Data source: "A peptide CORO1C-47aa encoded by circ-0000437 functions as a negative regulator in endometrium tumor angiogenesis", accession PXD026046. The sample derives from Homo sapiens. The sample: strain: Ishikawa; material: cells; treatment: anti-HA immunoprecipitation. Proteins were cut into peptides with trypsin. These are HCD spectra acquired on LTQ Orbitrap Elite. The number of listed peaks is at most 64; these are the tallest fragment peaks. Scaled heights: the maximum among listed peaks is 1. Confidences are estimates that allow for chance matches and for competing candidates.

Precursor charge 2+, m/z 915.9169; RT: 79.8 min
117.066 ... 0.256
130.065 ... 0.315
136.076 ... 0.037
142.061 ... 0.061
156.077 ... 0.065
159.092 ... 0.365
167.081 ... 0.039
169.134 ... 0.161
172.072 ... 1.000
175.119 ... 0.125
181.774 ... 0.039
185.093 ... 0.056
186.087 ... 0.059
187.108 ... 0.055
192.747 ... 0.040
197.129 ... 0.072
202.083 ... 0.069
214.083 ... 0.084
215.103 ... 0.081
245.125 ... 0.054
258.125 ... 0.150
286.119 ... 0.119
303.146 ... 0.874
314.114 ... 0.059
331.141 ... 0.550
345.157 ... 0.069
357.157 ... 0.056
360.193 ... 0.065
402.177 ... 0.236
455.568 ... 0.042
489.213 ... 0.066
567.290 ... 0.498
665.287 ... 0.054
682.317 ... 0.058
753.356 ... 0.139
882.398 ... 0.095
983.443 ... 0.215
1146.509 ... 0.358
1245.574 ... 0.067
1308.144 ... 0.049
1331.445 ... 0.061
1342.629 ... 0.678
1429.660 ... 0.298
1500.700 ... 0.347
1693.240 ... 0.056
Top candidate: (cam)-SWASPVYTEADGTFSR (toss-up, 55%) or something else (toss-up, 45%)
Interpreted peaks: {"a1": 117.066, "Y immonium": 136.076, "W immonium": 159.092, "internal-SP-H2O": 167.081, "internal-PV-CO": 169.134, "y1": 175.119, "internal-SP": 185.093, "internal-PV": 197.129, "y2-NH3": 245.125, "internal-WA": 258.125, "a2": 303.146, "b2": 331.141, "internal-WAS": 345.157, "internal-PVY": 360.193, "b3": 402.177, "b4": 489.213, "y5": 567.290, "y6-NH3": 665.287, "y6": 682.317, "y7": 753.356, "y8": 882.398, "y9": 983.443, "y10": 1146.509, "y11": 1245.574, "y12": 1342.629, "y13": 1429.660, "y14": 1500.700}